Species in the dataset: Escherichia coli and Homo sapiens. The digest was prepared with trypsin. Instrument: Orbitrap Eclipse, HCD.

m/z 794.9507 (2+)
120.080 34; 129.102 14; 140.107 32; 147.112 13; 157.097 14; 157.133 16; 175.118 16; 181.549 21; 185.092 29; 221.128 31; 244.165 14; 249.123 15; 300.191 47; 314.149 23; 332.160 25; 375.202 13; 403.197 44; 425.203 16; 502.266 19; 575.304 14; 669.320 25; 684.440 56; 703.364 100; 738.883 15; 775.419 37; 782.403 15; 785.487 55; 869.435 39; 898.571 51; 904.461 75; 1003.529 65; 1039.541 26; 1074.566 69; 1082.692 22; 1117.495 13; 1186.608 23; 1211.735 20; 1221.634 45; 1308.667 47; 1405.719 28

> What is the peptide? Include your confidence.
TFEEK[+56.0262]LTPLLSVR (prob. 90%)

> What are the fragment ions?
m/z 120.08: imm(F)
m/z 175.12: y1
m/z 221.13: a2
m/z 249.12: b2
m/z 300.19: internal LSV
m/z 684.44: y6
m/z 785.49: y7
m/z 898.57: y8
m/z 1082.69: y9
m/z 1211.74: y10

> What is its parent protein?
Serrate RNA effector molecule homolog (SRRT, Q9BXP5, Homo sapiens), residues 665 to 677.

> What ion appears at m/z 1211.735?
At m/z 1211.735 the ion is y10, which denotes the last 10 residues (EKLTPLLSVR), charge 1+.

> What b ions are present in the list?
b2.